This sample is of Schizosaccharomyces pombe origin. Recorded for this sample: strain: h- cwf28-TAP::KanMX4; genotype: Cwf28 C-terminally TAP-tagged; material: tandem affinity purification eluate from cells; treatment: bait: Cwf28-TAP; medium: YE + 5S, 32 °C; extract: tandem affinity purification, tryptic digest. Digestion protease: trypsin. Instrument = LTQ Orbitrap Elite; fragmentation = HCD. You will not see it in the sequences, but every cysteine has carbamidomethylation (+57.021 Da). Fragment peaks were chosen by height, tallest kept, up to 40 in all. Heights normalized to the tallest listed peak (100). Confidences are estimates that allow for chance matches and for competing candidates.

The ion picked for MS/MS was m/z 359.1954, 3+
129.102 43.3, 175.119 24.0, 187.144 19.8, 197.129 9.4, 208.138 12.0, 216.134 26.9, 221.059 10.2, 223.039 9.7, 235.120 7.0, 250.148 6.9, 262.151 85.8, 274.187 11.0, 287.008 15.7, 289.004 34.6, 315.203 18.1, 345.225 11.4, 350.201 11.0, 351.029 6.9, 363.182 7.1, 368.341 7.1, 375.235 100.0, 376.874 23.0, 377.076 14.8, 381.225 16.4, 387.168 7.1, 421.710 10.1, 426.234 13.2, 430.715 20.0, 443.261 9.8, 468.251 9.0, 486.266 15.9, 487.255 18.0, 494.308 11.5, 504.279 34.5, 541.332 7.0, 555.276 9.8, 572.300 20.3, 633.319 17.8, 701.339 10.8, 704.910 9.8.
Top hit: SKVQEEISR (0.99)
PTMs: none; Elemental formula: C44H78N14O17; Calculated mass: 1074.5669 Da; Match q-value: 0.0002; Protein match: Peptidylprolyl isomerase cyp7 (cyp7, O42941); Measured neutral mass: 1074.564 Da
Fragment assignments: y1 175.119 | b2 216.134 | y2 262.151 | b3 315.203 | y3 375.235 | b4-NH3 426.234 | b4 443.261 | y4-H2O 486.266 | y4-NH3 487.255 | y4 504.279 | b5-NH3 555.276 | b5 572.300 | y5 633.319 | b6 701.339